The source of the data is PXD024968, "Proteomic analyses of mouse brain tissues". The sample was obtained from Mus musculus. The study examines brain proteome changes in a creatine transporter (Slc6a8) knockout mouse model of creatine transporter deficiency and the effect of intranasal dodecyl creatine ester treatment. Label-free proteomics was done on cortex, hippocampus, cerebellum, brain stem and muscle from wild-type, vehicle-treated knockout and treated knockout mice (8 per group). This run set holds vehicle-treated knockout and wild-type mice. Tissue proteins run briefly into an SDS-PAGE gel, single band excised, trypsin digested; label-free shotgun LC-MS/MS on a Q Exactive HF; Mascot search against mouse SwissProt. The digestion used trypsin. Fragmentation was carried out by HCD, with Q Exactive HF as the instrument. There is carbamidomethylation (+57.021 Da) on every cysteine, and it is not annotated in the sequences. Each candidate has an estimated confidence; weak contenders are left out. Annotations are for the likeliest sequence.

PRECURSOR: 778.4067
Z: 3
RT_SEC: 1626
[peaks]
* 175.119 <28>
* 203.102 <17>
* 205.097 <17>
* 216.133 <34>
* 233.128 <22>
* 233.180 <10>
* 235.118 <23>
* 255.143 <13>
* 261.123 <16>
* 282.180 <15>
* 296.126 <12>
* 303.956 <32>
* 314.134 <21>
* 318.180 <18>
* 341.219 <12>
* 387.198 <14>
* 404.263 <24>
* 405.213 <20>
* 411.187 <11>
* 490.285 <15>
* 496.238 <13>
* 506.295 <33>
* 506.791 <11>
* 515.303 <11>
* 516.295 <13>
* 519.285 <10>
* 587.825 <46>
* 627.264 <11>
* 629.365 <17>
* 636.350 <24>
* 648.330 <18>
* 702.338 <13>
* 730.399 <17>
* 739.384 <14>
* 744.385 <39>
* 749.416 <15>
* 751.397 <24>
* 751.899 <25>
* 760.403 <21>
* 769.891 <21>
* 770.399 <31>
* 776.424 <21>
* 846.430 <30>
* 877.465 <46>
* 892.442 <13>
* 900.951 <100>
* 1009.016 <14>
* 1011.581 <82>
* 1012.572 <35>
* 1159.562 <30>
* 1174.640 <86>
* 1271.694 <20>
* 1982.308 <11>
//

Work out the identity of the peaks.
m/z 175.12: y1 +R
m/z 404.26: y3 +KT
m/z 519.29: y4 +D
m/z 648.33: y5 +E
m/z 776.42: y6 +K
m/z 877.47: y7 +T
m/z 1174.64: y10 +PTV
m/z 587.83: y10^2+
m/z 744.39: y13^2+ +PSE
m/z 900.95: y16^2+ +PSE
m/z 205.10: b2 +FG
m/z 318.18: b3 +L
m/z 405.21: b4 +S
m/z 846.43: b8
m/z 1159.56: b11 +PSE
m/z 892.44: y16-17^2+
m/z 387.20: b4-18
m/z 216.13: internal-SK
m/z 314.13: internal-PSE
m/z 411.19: internal-PSEP
m/z 627.26: internal-PSEPSE

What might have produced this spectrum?
1. FGLSKPSEPSEPTVTKEDKTR [0.99]

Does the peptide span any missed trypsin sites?
Yes, 2; the enzyme did not cut after K16 and K19.

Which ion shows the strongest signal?
The peak at m/z 900.951 is assigned to y16^2+, which represents the last 16 residues (PSEPSEPTVTKEDKTR), charge 2+.

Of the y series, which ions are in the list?
y1, y3, y4, y5, y6, y7, y10, y13 and y16.

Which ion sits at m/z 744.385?
m/z 744.385 is y13^2+: the last 13 residues (PSEPTVTKEDKTR), charge 2+.